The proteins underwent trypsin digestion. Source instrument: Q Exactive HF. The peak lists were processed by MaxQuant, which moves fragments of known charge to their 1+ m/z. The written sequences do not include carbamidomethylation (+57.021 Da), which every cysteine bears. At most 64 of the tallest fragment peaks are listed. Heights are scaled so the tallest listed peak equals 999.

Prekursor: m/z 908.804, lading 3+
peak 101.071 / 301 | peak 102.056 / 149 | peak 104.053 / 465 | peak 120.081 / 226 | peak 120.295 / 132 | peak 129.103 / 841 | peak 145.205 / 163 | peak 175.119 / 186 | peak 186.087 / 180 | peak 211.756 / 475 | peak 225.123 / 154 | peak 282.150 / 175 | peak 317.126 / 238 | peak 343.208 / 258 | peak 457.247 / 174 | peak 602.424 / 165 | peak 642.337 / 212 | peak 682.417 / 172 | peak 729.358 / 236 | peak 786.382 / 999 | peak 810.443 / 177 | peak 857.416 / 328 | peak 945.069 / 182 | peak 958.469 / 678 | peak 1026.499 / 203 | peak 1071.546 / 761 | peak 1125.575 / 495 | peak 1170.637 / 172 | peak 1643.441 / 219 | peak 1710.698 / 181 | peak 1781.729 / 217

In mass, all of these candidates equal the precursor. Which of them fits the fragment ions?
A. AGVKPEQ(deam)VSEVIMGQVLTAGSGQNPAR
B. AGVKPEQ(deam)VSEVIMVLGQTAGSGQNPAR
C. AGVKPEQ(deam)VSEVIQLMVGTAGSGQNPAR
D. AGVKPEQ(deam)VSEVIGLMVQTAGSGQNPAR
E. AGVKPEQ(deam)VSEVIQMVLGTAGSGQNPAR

A
Matched b and y ions: 13 for A, 11 for B, 11 for C, 11 for D and 11 for E.

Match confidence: fairly confident, 85%
Annotated peaks:
101.071,a2
102.056,immonium E
104.053,immonium M
175.119,y1
186.087,GQ internal
317.126,MGQ internal
343.208,y3
457.247,y4
642.337,y6
729.358,y7
786.382,y8
810.443,b8
857.416,y9
958.469,y10
1026.499,b10
1071.546,y11
1125.575,b11
1170.637,y12